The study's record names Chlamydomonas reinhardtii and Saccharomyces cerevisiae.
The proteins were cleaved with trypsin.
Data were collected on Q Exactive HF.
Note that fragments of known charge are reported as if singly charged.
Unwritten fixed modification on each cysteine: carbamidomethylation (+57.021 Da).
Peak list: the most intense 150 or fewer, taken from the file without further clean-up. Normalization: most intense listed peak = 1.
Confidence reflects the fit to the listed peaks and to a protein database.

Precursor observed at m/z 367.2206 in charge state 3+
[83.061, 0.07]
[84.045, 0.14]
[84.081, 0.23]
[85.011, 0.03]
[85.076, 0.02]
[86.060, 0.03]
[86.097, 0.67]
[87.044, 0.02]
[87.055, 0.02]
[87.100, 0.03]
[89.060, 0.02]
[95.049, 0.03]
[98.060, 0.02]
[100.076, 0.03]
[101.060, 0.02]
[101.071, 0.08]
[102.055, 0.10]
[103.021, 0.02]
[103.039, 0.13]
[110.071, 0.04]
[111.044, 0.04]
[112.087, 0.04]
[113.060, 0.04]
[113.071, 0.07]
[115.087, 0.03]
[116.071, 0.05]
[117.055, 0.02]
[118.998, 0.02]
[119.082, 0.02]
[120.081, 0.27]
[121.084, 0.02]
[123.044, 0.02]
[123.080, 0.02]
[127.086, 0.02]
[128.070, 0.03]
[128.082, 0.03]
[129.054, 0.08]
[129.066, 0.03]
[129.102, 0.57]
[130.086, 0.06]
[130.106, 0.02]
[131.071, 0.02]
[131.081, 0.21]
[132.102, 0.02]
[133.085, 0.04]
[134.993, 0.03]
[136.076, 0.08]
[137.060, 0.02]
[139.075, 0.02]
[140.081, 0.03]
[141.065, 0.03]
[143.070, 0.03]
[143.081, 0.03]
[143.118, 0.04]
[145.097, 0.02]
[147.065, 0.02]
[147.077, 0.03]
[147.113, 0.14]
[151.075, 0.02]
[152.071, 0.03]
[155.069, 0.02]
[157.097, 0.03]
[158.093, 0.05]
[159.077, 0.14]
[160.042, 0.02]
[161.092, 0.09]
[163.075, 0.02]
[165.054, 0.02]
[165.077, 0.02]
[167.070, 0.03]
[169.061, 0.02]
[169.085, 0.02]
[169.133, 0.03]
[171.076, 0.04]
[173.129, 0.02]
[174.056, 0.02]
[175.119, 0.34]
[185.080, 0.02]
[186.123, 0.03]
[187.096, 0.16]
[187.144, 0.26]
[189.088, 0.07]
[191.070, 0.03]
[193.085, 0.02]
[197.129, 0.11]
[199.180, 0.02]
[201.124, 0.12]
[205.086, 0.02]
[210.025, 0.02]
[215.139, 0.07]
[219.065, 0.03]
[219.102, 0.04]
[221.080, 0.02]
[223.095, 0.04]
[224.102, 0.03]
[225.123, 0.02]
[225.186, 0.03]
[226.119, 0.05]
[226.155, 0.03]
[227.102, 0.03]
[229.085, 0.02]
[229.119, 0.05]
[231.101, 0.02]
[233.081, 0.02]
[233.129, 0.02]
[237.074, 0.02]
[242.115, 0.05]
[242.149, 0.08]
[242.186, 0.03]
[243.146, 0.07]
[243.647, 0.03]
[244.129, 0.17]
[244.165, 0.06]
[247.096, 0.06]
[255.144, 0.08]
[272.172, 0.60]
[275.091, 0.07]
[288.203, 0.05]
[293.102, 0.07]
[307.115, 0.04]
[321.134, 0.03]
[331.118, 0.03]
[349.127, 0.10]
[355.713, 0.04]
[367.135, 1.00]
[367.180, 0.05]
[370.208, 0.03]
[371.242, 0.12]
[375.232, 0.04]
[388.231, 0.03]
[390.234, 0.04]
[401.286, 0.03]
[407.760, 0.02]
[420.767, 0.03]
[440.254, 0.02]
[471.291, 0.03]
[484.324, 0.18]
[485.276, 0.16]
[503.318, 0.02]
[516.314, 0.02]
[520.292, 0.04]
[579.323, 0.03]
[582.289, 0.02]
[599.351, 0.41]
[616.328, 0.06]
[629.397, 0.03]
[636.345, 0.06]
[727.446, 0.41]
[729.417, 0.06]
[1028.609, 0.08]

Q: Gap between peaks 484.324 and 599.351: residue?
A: The distance between the peaks is 115.027, which fits the residue mass of aspartate (D), 115.027.

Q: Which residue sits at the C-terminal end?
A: R (arginine).

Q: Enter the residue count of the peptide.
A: 10 residues.

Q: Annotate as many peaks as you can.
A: 175.119: y1, 272.172: y2, 371.242: y3, 186.123: y3 2+, 484.324: y4, 599.351: y5, 727.446: y6, 420.767: y7 2+, 471.291: y8 2+, 1028.609: y9, 159.077: b2, 616.328: b6, 729.417: b7, 158.093: y1-NH3, 255.144: y2-NH3, 355.713: y6-NH3 2+, 141.065: b2-H2O, 242.115: b3-H2O, 242.149: b5-H2O 2+, 131.081: a2, 161.092: int ST-CO, 169.133: int VP-CO, 171.076: int ST-H2O, 187.144: int TI-CO, 189.088: int ST, 197.129: int VP, 201.124: int DI-CO, 215.139: int TI, 229.119: int DI, 242.186: int IK, 244.129: int KD, 84.081: imm(K-NH3), 86.097: imm(L/I), 112.087: imm(R-NH3), 87.100: imm(L/I) 13C

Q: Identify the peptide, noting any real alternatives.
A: ASTIKDIVPR
Estimated probability: 99%

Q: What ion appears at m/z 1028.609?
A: That peak, m/z 1028.609, is y9: the last 9 residues (STIKDIVPR), charge 1+.

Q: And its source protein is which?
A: Isoleucine--tRNA ligase, cytoplasmic (ILS1, P09436, Saccharomyces cerevisiae), residues 60 to 69.

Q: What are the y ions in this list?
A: y1, y2, y3, y4, y5, y6, y7, y8 and y9.